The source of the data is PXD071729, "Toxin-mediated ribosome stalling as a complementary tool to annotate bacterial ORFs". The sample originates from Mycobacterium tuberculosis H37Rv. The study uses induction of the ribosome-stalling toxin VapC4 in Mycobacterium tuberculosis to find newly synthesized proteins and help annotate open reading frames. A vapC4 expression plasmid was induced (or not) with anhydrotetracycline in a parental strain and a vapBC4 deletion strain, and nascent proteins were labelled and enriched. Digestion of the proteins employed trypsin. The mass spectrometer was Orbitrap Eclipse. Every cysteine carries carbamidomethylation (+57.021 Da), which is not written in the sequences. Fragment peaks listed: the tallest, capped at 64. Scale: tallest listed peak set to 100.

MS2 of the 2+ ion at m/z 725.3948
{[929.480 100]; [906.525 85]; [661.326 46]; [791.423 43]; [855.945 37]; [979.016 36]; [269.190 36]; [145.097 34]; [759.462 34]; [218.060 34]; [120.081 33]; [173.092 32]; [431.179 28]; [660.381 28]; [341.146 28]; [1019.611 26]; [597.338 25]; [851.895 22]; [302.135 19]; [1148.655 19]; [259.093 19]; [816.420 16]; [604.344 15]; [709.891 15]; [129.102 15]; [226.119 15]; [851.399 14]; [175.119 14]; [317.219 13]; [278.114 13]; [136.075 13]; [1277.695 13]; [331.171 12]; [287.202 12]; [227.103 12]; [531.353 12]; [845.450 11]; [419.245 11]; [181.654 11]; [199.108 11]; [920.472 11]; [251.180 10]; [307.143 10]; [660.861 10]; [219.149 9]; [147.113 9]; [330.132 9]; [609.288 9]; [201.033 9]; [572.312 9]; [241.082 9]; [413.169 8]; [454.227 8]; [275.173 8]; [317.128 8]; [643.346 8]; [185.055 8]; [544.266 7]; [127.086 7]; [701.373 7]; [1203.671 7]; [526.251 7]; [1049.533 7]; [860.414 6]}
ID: TAEEIFVETIAVK (almost certain, 99%)
Mods: none
Theoretical neutral mass: 1448.7763 Da
Precursor mass error: -0.8 ppm
Matched intensity: 36%
Cleavages seen: 9 of 12
Species: Mycobacterium tuberculosis
Order taken from the database: T1-A2, T9-I10, A11-V12
Matched peaks:
- y1, 147.11
- y3, 317.22
- y5, 531.35
- y6, 660.38
- y7, 759.46
- y8, 906.53
- y9, 1019.61
- y10, 1148.66
- y11, 1277.70
- b2, 173.09
- b3, 302.14
- b4, 431.18
- b5, 544.27
- y1-H2O, 129.10
- b4-H2O, 413.17
- b5-H2O, 526.25
- a2, 145.10
- internal AEE, 330.13
- immonium F, 120.08